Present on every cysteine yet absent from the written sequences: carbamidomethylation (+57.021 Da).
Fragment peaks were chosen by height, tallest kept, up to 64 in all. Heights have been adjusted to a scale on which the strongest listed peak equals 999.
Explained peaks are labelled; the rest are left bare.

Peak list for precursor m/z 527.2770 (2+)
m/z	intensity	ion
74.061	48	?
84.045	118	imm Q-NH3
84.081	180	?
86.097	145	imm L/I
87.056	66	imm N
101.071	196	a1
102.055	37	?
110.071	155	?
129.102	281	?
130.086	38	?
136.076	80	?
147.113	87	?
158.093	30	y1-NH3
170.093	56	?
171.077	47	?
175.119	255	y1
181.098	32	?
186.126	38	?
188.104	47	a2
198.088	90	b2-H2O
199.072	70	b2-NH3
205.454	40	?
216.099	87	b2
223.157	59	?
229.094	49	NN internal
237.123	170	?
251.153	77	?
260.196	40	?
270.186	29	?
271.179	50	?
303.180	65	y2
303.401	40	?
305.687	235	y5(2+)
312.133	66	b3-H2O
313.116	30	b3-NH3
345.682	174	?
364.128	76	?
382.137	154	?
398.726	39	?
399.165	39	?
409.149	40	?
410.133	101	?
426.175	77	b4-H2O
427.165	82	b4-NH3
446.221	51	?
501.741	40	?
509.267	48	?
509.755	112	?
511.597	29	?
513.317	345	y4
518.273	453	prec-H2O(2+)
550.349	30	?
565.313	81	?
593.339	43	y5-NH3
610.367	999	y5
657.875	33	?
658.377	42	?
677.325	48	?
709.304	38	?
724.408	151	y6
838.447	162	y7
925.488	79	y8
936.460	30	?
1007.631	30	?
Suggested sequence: QSNNPPLQR - 99%
Calculated mass: 1052.5363 Da
Precursor error: +3.0 ppm
Explained intensity: 58%
Protein: Cleavage and polyadenylation specificity factor subunit 4 (CPSF4, O95639)
Protein positions: 191-199
Protein's organism: Homo sapiens

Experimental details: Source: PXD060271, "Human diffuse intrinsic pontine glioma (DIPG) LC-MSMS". The sample was taken from Homo sapiens. Peptides were produced with trypsin as the protease. The mass spectrometer used was Q Exactive HF, with HCD as the fragmentation method.